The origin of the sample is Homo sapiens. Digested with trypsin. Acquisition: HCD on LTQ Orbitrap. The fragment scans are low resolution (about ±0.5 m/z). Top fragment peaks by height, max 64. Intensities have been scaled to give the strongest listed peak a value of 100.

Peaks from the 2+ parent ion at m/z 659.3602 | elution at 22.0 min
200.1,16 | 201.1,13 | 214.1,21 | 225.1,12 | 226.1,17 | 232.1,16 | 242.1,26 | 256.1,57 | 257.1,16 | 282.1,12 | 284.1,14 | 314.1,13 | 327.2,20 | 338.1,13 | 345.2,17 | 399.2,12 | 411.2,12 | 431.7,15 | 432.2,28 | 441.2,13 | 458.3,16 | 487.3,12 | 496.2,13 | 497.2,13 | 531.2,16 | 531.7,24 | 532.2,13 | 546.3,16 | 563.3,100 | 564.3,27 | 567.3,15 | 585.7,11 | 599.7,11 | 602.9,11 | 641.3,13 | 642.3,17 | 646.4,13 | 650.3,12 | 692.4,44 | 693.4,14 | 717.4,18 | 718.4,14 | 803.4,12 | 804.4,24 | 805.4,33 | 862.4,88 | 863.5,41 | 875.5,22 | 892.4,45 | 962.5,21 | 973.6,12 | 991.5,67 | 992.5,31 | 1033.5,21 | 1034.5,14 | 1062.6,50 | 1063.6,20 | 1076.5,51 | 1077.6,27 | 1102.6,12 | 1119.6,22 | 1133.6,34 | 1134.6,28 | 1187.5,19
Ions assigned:
338.1 → y2
563.3 → y4
692.4 → y5
805.4 → y6
862.4 → y7
431.7 → y7^2
991.5 → y8
1062.6 → y9
531.7 → y9^2
1133.6 → y10
567.3 → y10^2
602.9 → y11^2
256.1 → b3
327.2 → b4
546.3 → y4-NH3
962.5 → b10-H2O
496.2 → y8^2 or b6-NH3
650.3 → precursor-H2O^2
564.3 → y4 M+1
693.4 → y5 M+1
863.5 → y7 M+1
992.5 → y8 M+1
1063.6 → y9 M+1
1134.6 → y10 M+1
ID: LAAAEGLEPKYR, 99%
Modified residues: none | Formula: C59H96N16O18 | Matched intensity: 53% | Bond coverage: 9 of 11 | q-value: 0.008 | Stretches of unproven order: P9-K10, Y11-R12